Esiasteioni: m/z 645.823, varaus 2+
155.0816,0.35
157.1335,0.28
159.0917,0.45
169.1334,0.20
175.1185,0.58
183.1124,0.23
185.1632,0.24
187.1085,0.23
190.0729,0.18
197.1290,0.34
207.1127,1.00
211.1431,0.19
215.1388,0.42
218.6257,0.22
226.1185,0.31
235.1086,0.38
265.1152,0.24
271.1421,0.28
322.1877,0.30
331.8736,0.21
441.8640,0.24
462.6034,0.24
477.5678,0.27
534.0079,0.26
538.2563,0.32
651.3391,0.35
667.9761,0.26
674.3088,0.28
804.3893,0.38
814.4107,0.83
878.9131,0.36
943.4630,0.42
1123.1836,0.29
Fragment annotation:
- 175.1185: y1+ +R
- 322.1877: y2+ +F
- 538.2563: y4+ +SE
- 651.3391: y5+ +L
- 814.4107: y6+ +Y
- 943.4630: y7+ +E
- 235.1086: b2+ +AY
- 207.1127: a2+
Sequence: AYLEYLSEFR - secure, 99%
Elemental formula: C61H87N13O18 | Theoretical neutral mass: 1289.6292 Da | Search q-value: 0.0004 | Stretches of unproven order: A1-Y2, S7-E8

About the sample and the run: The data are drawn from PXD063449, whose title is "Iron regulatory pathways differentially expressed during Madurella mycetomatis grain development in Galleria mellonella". Sample origin: Madurella mycetomatis. Conditions of this sample: strain: MM55; material: mycelia; treatment: iron limitation; time: 7 days; medium: iron-deplete yeast nitrogen base with glucose and glutamine, pH 6.5; extract: SDS lysate, FASP tryptic digest. For digestion, trypsin was used. Fragment spectra were generated by HCD and measured on Q Exactive.